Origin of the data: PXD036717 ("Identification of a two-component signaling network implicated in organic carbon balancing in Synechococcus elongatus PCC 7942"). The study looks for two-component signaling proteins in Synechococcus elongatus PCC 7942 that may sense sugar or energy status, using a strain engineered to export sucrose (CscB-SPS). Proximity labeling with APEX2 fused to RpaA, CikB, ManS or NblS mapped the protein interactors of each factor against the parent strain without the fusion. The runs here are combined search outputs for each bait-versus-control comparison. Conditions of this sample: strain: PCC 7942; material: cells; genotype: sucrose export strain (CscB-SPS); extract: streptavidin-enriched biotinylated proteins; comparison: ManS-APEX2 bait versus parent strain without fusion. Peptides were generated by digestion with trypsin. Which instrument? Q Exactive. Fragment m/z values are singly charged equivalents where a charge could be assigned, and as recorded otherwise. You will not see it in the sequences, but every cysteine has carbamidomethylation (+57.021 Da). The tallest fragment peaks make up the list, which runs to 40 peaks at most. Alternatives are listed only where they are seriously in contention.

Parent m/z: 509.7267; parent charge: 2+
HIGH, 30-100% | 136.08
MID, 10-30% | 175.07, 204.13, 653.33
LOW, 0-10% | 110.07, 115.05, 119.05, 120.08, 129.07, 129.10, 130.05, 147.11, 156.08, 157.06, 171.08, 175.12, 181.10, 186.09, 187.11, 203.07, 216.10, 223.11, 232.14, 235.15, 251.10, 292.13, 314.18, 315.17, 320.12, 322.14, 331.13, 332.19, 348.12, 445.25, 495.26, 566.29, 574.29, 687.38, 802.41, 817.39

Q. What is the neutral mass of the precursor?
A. Subtract 1.00728 from the m/z and multiply the result by 2: 1017.439 Da.

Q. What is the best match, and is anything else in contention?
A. DSYSAYQGK (almost certain)

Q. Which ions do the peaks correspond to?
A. 147.11 y1, 204.13 y2, 332.19 y3, 495.26 y4, 566.29 y5, 653.33 y6, 203.07 b2, 129.10 y1-H2O, 187.11 y2-NH3, 314.18 y3-H2O, 315.17 y3-NH3, 348.12 b3-H2O, 175.07 a2, 186.09 int. QG, 223.11 int. SY-CO, 251.10 int. SY, 292.13 int. YQ, 322.14 int. YSA, 136.08 imm(Y)

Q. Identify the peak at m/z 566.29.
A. The peak at m/z 566.29 belongs to y5, i.e. the last 5 residues (AYQGK), charge 1+.